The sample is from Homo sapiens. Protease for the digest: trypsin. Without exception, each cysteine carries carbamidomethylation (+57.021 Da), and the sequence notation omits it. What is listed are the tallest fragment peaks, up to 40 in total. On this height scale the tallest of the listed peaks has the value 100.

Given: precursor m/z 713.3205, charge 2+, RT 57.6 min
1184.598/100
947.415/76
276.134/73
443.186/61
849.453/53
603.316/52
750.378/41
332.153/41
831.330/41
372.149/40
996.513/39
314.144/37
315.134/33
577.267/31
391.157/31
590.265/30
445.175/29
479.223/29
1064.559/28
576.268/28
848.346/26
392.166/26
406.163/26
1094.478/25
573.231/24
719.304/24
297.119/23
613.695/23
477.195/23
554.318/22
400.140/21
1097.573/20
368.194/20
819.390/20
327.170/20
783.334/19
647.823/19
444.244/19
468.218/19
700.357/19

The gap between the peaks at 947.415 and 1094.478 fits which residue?
The two peaks differ by 147.063; this matches phenylalanine (F), residue mass 147.068.

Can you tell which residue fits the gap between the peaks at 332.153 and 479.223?
Taking the difference yields 147.070, in agreement with phenylalanine (F), residue mass 147.068.

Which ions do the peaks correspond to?
947.415 is b_8; 443.186 is b_4; 332.153 is y_3; 831.330 is b_7-NH3; 372.149 is b_3; 314.144 is y_3-H2O; 315.134 is y_3-NH3; 590.265 is b_5; 479.223 is y_4; 848.346 is b_7; 406.163 is int FEE; 1094.478 is b_9; 573.231 is b_5-NH3; 719.304 is b_6; 477.195 is int AFEE

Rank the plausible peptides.
NEQAFEEVFQNA
ID confidence: firm

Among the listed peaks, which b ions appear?
b3, b4, b5, b6, b7, b8 and b9.

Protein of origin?
Replication protein A 70 kDa DNA-binding subunit (RPA1, P27694), residues 554 to 565.

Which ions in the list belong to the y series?
y3 and y4.